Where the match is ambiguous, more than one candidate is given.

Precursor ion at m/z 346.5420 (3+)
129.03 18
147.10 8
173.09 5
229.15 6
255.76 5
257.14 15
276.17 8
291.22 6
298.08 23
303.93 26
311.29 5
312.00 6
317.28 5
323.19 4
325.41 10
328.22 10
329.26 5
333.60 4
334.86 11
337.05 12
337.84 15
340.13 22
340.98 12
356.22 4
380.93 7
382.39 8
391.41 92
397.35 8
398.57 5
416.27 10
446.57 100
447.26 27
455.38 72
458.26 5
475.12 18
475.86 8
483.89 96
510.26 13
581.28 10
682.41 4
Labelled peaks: 147.10 = y1, 397.35 = y3, 510.26 = y4, 581.28 = y5, 291.22 = y5(2+), 682.41 = y6, 391.41 = y7(2+), 455.38 = y8(2+), 303.93 = y8(3+), 483.89 = y9(2+), 129.03 = b2, 257.14 = b3, 356.22 = b4, 446.57 = b9(2+), 382.39 = y7-H2O(2+), 328.22 = a4
Candidates:
#1 AGQVTAIHLK: secure, 99%
Mods: none | Calculated mass: 1036.6029 Da | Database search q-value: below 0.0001 | Residues the ladder does not order: H8-L9

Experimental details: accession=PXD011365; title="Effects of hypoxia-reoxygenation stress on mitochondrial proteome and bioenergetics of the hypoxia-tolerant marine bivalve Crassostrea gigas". The material is from Magallana gigas. Sample conditions: material: gill mitochondria; extract: phosphoprotein-enriched mitochondrial proteins. The protease used was trypsin. Fragment tolerance: 0.5 m/z.